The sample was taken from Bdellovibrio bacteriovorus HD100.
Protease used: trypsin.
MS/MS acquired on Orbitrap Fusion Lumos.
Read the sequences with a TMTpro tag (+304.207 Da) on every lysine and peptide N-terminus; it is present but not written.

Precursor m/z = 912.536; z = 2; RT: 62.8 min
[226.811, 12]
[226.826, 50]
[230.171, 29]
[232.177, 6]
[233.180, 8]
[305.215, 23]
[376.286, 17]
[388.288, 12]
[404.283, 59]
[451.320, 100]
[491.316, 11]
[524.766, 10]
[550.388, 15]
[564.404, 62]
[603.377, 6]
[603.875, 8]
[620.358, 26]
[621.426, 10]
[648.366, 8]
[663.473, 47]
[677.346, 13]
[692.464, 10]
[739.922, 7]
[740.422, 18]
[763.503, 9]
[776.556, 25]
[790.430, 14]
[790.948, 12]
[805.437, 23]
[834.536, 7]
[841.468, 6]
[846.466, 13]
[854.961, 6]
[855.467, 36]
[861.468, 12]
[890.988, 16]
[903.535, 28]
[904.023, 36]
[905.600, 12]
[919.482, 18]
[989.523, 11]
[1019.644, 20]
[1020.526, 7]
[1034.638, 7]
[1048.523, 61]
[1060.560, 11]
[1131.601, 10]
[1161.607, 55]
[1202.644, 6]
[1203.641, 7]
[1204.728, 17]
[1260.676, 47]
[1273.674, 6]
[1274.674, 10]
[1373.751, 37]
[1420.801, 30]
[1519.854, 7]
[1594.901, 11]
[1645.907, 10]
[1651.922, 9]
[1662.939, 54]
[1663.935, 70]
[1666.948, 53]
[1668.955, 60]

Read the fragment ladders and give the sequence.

The precursor, m/z 912.536 with charge state 2+, has neutral mass 1823.057 Da.

Series: y; read from: C-terminus; start: water plus a proton (19.018):
y1 451.320: +432.302 = K(+304.21)
y2 564.404: +113.084 = L/I
y3 663.473: +99.069 = V
y4 776.556: +113.083 = L/I
y5 905.600: +129.044 = E
y6 1019.644: +114.044 = N
y8 1204.728: +185.084 = a gap (could be A + N, or G + Q, in either order)
y10 1420.801: +216.073 = a gap (could be D + T, or E + S, in either order)
Going from the last y ion to the whole peptide (MH+): 403.26 = V with the terminal +304.21

b ladder, starting at 1.007 for a proton, read from the N-terminus:
b1 404.283: +403.276 = V with the terminal +304.21
b2 491.316: +87.033 = S
b3 620.358: +129.042 = E
b5 805.437: +185.079 = a gap (could be A + N, or G + Q, in either order)
b6 919.482: +114.045 = N
b7 1048.523: +129.041 = E
b8 1161.607: +113.084 = L/I
b9 1260.676: +99.069 = V
b10 1373.751: +113.075 = L/I
End of the b ladder to MH+ - H2O: 432.30 = K(+304.21)

From these steps alone: VSE<gap 185.079>NELVLK. Mass does not tell L from I, so L stands for either.

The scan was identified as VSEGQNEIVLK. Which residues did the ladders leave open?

GQ weighs 185.080, for the gap of 185.079.
The peptide's calculated mass is 1823.065 Da.

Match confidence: confident, 99%
Peak labels:
y1: 451.32
y2: 564.40
b7: 1048.52
b1: 404.28
b8: 1161.61
y3: 663.47
b9: 1260.68
b10: 1373.75
prec-NH3²⁺: 904.02
y10: 1420.80
prec-H2O²⁺: 903.54
b3: 620.36
y4: 776.56
cleaved tag: 305.22
b5: 805.44
y6: 1019.64
b6: 919.48
a1: 376.29
y8: 1204.73
y5: 905.60
b2: 491.32
a7: 1020.53